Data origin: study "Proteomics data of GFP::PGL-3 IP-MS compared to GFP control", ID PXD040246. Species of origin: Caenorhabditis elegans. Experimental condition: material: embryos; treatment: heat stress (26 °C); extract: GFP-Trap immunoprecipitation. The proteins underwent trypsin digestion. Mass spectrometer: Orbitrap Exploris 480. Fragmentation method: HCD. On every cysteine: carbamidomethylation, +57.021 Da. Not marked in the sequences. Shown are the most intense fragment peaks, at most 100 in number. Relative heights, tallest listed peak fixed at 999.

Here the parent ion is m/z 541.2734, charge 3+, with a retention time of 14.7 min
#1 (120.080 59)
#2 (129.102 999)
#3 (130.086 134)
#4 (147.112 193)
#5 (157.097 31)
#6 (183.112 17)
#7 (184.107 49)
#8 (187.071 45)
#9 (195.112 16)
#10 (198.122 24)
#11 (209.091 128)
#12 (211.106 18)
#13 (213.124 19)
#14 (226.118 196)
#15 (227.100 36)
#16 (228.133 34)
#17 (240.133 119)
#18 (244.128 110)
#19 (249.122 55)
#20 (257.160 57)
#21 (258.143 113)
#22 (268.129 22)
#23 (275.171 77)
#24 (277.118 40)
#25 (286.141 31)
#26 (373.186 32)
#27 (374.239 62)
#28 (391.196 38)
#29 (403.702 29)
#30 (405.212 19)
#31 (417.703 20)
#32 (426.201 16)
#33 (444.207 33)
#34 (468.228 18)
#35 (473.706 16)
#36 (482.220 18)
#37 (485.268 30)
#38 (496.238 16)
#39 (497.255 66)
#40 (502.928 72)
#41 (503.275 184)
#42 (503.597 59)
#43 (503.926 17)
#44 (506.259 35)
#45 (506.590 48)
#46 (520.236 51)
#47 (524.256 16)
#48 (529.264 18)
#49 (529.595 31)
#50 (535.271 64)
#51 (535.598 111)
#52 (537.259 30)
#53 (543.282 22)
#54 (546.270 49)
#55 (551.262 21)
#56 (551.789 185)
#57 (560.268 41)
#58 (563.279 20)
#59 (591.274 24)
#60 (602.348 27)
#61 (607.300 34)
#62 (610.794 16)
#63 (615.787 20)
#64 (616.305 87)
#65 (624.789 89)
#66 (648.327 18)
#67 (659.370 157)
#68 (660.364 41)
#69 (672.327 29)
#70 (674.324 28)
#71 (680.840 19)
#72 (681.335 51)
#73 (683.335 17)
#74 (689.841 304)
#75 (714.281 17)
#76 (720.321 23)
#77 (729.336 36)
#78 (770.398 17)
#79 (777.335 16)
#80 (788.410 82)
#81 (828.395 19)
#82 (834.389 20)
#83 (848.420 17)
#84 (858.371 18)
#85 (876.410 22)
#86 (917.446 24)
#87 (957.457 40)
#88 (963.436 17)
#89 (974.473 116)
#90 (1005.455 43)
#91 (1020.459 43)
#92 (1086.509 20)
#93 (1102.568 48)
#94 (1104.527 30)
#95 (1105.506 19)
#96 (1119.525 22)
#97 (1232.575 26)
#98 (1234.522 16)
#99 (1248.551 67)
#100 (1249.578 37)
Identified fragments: {"147.112": "y1 +K", "275.171": "y2 +Q", "374.239": "y3 +V", "503.275": "y4 +E", "602.348": "y5 +V", "659.370": "y6 +G", "788.410": "y7 +E", "917.446": "y8 +E", "974.473": "y9 +G", "1102.568": "y10 +K", "551.789": "y10(2+)", "616.305": "y11(2+) +E", "689.841": "y12(2+) +F", "502.928": "y13(3+) +K", "244.128": "b2 +DK", "391.196": "b3 +F", "520.236": "b4 +E", "648.327": "b5 +K", "834.389": "b7 +GE", "417.703": "b7(2+)", "963.436": "b8 +E", "482.220": "b8(2+)", "1020.459": "b9 +G", "1119.525": "b10 +V", "560.268": "b10(2+)", "1248.551": "b11 +E", "624.789": "b11(2+)", "674.324": "b12(2+) +V", "129.102": "y1-18", "130.086": "y1-17", "257.160": "y2-18", "258.143": "y2-17", "485.268": "y4-18", "770.398": "y7-18", "957.457": "y9-17", "543.282": "y10-17(2+)", "607.300": "y11-18(2+)", "680.840": "y12-18(2+)", "681.335": "y12-17(2+)", "226.118": "b2-18", "227.100": "b2-17", "373.186": "b3-18", "473.706": "b8-17(2+)", "551.262": "b10-18(2+)", "615.787": "b11-18(2+)", "729.336": "b13-18(2+)", "535.271": "parent-18(3+)", "535.598": "parent-17(3+)", "157.097": "int GV", "187.071": "int GE", "228.133": "int VQ", "249.122": "int FE-28", "277.118": "int FE", "405.212": "int KFE", "444.207": "int EKGE", "120.080": "imm. F"}
Top hit: DKFEKGEEGVEVQK, near certain
PTMs: none
Elemental formula: C70H112N18O26
Monoisotopic mass: 1620.7995 Da
Precursor mass error: -0.7 ppm
Matched intensity: 77%
Bonds covered: 13 of 13
Source protein: LIM zinc-binding domain-containing protein (tag-273, A0A061AD47)
Organism: Caenorhabditis elegans
Neutral mass: 1620.798 Da